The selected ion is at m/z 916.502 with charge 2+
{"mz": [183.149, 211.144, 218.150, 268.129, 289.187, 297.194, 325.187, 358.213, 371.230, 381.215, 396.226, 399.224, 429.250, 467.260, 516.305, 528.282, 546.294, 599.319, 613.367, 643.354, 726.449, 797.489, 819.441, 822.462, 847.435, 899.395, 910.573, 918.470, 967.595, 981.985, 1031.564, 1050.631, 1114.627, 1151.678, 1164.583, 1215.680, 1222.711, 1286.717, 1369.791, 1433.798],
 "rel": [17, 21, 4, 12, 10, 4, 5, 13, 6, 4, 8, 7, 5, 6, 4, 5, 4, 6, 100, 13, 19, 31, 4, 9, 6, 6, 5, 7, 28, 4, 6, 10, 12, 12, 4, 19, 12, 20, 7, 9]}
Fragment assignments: y2 +AK = 218.150, y3 +A = 289.187, y7 = 613.367, y8 +L = 726.449, y9 +A = 797.489, y10 +I = 910.573, y11 +G = 967.595, y12 +M(ox) = 1114.627, y13 +T = 1215.680, y14 +A = 1286.717, y15 +F = 1433.798, y17^2 +PL = 822.462, b4 = 399.224, b5 +F = 546.294, y12-64 = 1050.631, y13-64 = 1151.678, y14-64 = 1222.711, y15-64 = 1369.791, b3-18 = 268.129, b4-18 = 381.215, b5-18 = 528.282, b6-18 = 599.319, a4 = 371.230, internal PL-28 = 183.149, internal PL = 211.144, internal LPGG = 325.187, internal PLF = 358.213, internal PGGIA = 396.226, internal PLFA = 429.250, internal PGGIAA = 467.260
Peptide call: TSPLFATM(ox)GIALPGGIAAK (confident, 99%)
Elemental formula: C83H138N20O24S | Share of listed intensity explained: 88% | Bond coverage: 12 of 18 | Neutral mass: 1830.989 Da | Residues whose order the peaks leave open: T1-S2, P3-L4, P13-I16, A18-K19

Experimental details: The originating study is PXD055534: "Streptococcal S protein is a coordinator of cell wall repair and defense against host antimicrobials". Derived from Streptococcus pneumoniae D39. Experimental condition: strain: D39; material: cell lysate; medium: C+Y medium; time: exponential phase (OD600 0.2); extract: GFP-Trap pull-down. The digestion used trypsin. The experiment used Orbitrap Exploris 480 as its mass spectrometer.